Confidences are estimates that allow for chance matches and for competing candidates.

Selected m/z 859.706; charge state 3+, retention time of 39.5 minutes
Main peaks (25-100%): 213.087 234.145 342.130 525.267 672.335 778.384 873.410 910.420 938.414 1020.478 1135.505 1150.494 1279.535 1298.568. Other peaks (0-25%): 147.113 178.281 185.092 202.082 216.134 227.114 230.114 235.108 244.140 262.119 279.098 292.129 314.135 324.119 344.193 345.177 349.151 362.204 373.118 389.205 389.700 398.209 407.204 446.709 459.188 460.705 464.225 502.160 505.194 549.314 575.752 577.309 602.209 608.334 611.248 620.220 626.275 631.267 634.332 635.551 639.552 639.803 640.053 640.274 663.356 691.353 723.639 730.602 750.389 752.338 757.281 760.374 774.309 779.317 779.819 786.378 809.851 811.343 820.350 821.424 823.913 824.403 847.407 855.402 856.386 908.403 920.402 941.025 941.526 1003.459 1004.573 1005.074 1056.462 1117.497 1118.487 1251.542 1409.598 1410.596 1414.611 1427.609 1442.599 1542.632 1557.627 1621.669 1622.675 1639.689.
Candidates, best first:
1) SRYGLGGSC[Carbamidomethyl]PDEYDFSNFYQSK (0.99)
Modified residues: carbamidomethylation on C9 | Formula: C113H157N29O39S | Calculated mass: 2576.0914 Da | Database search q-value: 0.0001 | Protein: Coiled-coil domain-containing protein 138 (CCDC138, Q96M89) | Protein positions: 20-41 | Protein's organism: Homo sapiens | Order not fixed by the main ion series: S1-R2
Marked peaks: 147.113 = y1, 185.092 = internal PD-CO, 202.082 = internal SN, 213.087 = internal PD, 216.134 = y2-H2O, 227.114 = b2-NH3, 234.145 = y2, 235.108 = internal FS, 244.140 = b2, 262.119 = internal NF, 279.098 = internal YD, 292.129 = internal YQ, 324.119 = internal PDE-H2O, 342.130 = internal PDE, 344.193 = y3-H2O, 345.177 = y3-NH3, 349.151 = internal FSN, 362.204 = y3, 373.118 = internal C[Carbamidomethyl]PD, 389.700 = b8^2, 407.204 = b3, 460.705 = b9-H2O^2, 464.225 = b4, 502.160 = internal C[Carbamidomethyl]PDE, 505.194 = internal PDEY, 525.267 = y4, 549.314 = a5, 575.752 = b11^2, 577.309 = b5, 620.220 = internal PDEYD, 631.267 = b12-H2O^2, 634.332 = b6, 640.274 = b12^2, 663.356 = a7, 672.335 = y5, 691.353 = b7, 750.389 = a8, 760.374 = b8-H2O, 778.384 = b8, 779.317 = b14^2, 779.819 = b14^2 iso1, 786.378 = y6, 811.343 = y13-H2O^2, 820.350 = y13^2, 855.402 = y7-H2O, 856.386 = y7-NH3, 873.410 = y7, 910.420 = a9, 920.402 = b9-H2O, 938.414 = b9, 1003.459 = y8-NH3, 1020.478 = y8, 1117.497 = y9-H2O, 1118.487 = y9-NH3, 1135.505 = y9, 1150.494 = b11, 1251.542 = a12, 1279.535 = b12, 1298.568 = y10, 1409.598 = y11-H2O, 1410.596 = y11-NH3, 1414.611 = a13, 1427.609 = y11, 1442.599 = b13, 1542.632 = y12, 1557.627 = b14, 1621.669 = y13-H2O, 1622.675 = y13-NH3, 1639.689 = y13

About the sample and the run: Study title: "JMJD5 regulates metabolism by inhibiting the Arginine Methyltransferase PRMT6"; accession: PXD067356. Species listed for the study: Homo sapiens and Mus musculus. Experimental condition: genotype: JMJD5 wild type. The protein sample was treated with trypsin for digestion. Instrument and fragmentation method: Orbitrap Fusion Lumos, HCD.